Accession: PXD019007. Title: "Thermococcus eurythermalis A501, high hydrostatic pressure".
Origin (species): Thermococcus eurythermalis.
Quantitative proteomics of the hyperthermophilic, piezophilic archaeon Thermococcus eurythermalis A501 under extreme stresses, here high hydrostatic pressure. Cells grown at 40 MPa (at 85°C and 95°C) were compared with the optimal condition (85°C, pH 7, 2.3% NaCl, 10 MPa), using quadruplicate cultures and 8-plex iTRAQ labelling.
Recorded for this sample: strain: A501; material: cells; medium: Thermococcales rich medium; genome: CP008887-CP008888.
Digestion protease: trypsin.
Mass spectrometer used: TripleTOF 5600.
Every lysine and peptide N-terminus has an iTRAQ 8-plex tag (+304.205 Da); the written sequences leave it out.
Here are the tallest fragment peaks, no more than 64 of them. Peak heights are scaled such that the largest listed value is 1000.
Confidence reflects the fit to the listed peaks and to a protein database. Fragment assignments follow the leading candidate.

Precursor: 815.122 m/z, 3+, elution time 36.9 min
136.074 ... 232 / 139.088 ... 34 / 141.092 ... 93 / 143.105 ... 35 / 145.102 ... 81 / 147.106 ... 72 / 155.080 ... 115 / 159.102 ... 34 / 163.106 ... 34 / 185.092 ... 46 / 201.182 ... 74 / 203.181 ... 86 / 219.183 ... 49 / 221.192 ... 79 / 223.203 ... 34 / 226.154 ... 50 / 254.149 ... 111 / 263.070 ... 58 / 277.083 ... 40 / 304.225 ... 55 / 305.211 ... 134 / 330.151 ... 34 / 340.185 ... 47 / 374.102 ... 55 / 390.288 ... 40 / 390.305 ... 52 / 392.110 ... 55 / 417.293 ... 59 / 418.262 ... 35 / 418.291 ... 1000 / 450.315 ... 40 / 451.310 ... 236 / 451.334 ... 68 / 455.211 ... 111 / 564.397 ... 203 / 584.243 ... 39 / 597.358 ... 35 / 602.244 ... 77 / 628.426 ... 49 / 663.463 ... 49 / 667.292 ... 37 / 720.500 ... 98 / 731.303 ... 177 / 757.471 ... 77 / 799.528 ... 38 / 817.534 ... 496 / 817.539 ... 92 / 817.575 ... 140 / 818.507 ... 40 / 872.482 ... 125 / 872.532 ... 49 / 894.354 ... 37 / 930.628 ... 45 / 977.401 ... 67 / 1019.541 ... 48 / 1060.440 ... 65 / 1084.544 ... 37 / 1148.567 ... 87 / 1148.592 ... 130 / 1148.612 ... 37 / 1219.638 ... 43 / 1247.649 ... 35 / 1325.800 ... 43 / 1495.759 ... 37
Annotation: y1 +K = 451.310; y2 +L = 564.397; y3 +V = 663.463; y4 +G = 720.500; y5 +P = 817.539; y6 +L = 930.628; b1 +L = 418.291; b3 +PL = 628.426; b4 +E = 757.471; b5 +D = 872.482; b6 +M[Oxidation] = 1019.541; b7 +E = 1148.592; b10-H2O = 1495.759; a1 = 390.305; internal PGV = 254.149; internal PLE = 340.185; internal EDM[Oxidation]-H2O = 374.102; internal EDM[Oxidation] = 392.110; internal PLED = 455.211; internal PLEDM[Oxidation] = 602.244; imm Y = 136.074; whole tag = 305.211
Sequences that fit:
#1 LPLEDM[Oxidation]EYTTLPGVLK (very high, 99%)
Monoisotopic mass: 2442.3541 Da; Share of listed intensity explained: 52%; Protein match: Fructose-1,6-bisphosphate aldolase/phosphatase (fbp, A0A097QRM4); Taxon: Thermococcus eurythermalis; Order not shown by the fragments: P2-L3, Y8-T10